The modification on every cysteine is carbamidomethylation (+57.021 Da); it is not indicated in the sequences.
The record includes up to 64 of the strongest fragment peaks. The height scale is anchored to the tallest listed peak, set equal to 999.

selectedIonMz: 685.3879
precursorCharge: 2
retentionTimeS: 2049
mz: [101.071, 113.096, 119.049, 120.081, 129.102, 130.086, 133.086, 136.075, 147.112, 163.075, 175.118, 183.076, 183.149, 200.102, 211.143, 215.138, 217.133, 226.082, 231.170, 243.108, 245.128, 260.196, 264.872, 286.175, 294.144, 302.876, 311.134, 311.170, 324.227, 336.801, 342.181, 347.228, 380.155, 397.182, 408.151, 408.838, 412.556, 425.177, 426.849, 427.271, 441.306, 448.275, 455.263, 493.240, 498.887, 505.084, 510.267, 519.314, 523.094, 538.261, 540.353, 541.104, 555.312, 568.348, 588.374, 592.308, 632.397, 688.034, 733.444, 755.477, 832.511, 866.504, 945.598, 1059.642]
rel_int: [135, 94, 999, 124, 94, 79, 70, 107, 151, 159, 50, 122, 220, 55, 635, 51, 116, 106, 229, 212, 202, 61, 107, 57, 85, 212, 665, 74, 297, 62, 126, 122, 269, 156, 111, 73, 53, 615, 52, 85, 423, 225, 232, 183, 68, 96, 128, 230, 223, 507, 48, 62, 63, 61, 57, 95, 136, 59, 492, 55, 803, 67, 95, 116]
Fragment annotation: 147.11 [y1], 260.20 [y2], 347.23 [y3], 448.28 [y4], 519.31 [y5], 632.40 [y6], 733.44 [y7], 832.51 [y8], 945.60 [y9], 1059.64 [y10], 183.08 [b2], 311.13 [b3], 425.18 [b4], 538.26 [b5], 129.10 [y1-H2O], 130.09 [y1-NH3], 408.15 [b4-NH3], 397.18 [a4], 510.27 [a5], 286.18 [int(TLA)], 455.26 [int(QNIV)], 101.07 [immonium Q]
Sequence: (-17.03)-QAQNIVTLATSIK
ID confidence: very strong
Not ruled out: none
Mods: cyclisation to pyroglutamate on the N-terminus; Elemental formula: C60H104N16O20; Share of listed intensity explained: 45%; Bonds covered: 11 of 12; Order taken from the database: Q1-A2

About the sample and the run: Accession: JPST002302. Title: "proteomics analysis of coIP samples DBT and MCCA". The sample was sourced from Mus musculus. Experimental condition: genotype: wild type; treatment: IgG control pull-down. The proteins underwent trypsin digestion. Instrument used: Q Exactive. Fragmentation used: HCD.